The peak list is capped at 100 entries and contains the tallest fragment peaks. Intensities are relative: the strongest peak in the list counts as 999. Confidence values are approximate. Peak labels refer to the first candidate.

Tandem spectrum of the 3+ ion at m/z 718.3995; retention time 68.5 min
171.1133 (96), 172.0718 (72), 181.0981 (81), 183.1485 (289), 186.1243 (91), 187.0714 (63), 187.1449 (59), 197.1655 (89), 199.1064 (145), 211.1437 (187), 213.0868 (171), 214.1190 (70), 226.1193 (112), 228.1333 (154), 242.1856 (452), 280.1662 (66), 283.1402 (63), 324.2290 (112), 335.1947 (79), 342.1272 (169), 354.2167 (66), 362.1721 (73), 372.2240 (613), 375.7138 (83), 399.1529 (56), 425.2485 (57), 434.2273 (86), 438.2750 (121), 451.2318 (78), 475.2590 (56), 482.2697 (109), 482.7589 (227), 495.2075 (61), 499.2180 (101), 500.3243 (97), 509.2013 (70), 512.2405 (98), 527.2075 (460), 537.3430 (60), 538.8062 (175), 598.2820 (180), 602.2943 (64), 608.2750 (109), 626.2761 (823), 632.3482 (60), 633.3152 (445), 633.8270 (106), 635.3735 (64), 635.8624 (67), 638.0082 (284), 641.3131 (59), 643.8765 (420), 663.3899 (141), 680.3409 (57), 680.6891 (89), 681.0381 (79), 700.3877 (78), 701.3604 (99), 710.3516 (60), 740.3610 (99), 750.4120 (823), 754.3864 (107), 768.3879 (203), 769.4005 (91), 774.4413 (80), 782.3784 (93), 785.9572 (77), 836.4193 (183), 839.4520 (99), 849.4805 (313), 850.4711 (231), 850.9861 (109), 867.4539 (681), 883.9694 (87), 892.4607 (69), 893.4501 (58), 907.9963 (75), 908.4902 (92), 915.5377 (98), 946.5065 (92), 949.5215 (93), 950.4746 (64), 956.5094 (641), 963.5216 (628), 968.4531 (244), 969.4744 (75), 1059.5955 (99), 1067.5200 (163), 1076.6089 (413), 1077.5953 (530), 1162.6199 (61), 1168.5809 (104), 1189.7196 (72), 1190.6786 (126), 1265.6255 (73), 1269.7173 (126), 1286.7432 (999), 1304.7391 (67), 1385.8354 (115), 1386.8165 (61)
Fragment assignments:
y11+	1286.74
y6+	750.41
b9+	867.45
y18++	956.51
y8+	963.52
y3+	372.22
b11+	1077.60
internal PDEGGA	527.21
b2+	242.19
y11++	643.88
y9+	1076.61
y7+	849.48
internal PI-CO	183.15
y18+++	638.01
y16++	850.47
b10++	482.76
b8+	768.39
internal PI	211.14
y9++	538.81
internal PD	213.09
internal PDE	342.13
internal LN	228.13
y5+	663.39
y11-NH3+	1269.72
b12+	1190.68
y12+	1385.84
internal PQ	226.12
internal PIL	324.23
y8++	482.27
b11-H2O+	1059.60
y4+	500.32
internal AV	171.11
y17++ 13C	908.49
b10-H2O+	946.51
internal NV-CO	186.12
b9++	434.23
y6++	375.71
y15++	785.96
y17++	908.00
internal NV	214.12
b13+	1304.74
y11-NH3++	635.37
internal EG	187.07
internal PILNV	537.34
y7++	425.25
internal PDEG	399.15
Match: LKPDEGGAVPILNVSYKPQK (99%)
Mass error: -5.8 ppm
Bond coverage: 14 of 19
Protein match: ATP-binding cassette sub-family E member 1 (H671_3g9711, A0A061I9K1)
Position in protein: 451-470
Species: Cricetulus griseus
Neutral mass: 2152.177 Da
Residues whose order the peaks leave open: L1-K2, G6-A8, P18-K20

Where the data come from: Species of origin: Cricetulus griseus. The protein sample was treated with trypsin for digestion. Instrument: Orbitrap Eclipse; fragmentation: HCD.